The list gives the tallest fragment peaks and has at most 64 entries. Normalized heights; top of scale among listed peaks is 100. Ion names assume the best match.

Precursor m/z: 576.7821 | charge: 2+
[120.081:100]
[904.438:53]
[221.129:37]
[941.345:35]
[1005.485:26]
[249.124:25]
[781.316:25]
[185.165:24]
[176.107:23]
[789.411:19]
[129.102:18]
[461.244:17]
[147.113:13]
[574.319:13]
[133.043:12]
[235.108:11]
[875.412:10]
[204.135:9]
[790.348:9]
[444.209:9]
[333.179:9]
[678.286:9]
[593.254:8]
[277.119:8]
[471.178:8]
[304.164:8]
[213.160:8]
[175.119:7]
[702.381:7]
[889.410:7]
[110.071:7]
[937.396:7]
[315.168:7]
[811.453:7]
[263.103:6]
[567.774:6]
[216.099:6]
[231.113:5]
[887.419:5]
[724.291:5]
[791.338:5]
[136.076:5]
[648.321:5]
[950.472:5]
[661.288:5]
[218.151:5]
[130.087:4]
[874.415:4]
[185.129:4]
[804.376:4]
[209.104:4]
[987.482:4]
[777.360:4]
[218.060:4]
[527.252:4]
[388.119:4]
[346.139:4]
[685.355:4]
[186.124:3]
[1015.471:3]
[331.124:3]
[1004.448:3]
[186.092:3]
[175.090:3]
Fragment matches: 120.081 is F immonium | 129.102 is y1-H2O | 130.087 is y1-NH3 | 147.113 is y1 | 186.124 is y2-H2O | 204.135 is y2 | 216.099 is internal SQ | 221.129 is a2 | 231.113 is b2-H2O | 249.124 is b2 | 315.168 is y3-H2O | 331.124 is internal DSQ | 333.179 is y3 | 346.139 is b3-H2O | 444.209 is y4-NH3 | 567.774 is p-H2O²⁺ | 574.319 is y5 | 685.355 is y6-NH3 | 702.381 is y6 | 789.411 is y7 | 887.419 is y8-NH3 | 904.438 is y8 | 987.482 is y9-H2O | 1005.485 is y9
Leading candidate: FTDSQLQEGK, probability 99%
PTMs: none | Molecular formula: C49H77N13O19 | Monoisotopic mass: 1151.5459 Da | Error: +3.3 ppm | Explained intensity: 54% | Bond coverage: 8 of 9 | Protein: Transgelin (Tagln, P37804) | Location: 163-172 | Precursor neutral mass: 1151.550 Da

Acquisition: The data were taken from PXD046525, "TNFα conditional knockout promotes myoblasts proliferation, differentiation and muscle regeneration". Organism of origin: Mus musculus. Sample details: material: primary myoblasts; genotype: floxed control (Tnf flox); time: 2 days differentiation; extract: cytoplasmic protein fraction. The peptides come from proteins digested with trypsin. MS2 spectra: HCD, acquired on Orbitrap Exploris 480.